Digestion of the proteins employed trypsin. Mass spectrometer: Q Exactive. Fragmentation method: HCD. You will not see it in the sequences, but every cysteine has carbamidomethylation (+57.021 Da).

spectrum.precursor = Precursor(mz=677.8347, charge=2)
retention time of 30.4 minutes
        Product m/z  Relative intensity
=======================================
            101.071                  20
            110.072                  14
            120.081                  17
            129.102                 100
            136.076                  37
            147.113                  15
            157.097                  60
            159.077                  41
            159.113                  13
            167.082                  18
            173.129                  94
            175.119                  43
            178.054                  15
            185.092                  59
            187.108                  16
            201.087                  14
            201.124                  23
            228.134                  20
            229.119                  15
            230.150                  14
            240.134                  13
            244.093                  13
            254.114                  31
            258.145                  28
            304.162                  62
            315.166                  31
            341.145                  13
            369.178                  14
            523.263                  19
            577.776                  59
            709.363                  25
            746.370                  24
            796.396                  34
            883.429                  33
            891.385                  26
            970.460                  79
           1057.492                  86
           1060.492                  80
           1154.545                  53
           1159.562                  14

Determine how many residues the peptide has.
13 residues.

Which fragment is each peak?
[(120.081, "imm(F)"), (157.097, "internal PS-CO"), (159.113, "internal SV-CO"), (167.082, "internal PS-H2O"), (173.129, "a2"), (175.119, "y1"), (185.092, "internal PS"), (187.108, "internal SV"), (201.124, "b2"), (523.263, "y4"), (577.776, "y11^2"), (709.363, "y6"), (796.396, "y7"), (883.429, "y8"), (970.460, "y9"), (1057.492, "y10"), (1154.545, "y11")]

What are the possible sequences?
SLPSSSSSVNSFR
Probability: 99%

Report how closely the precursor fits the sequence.
Calculated m/z 677.8335 implies an error of +1.8 ppm.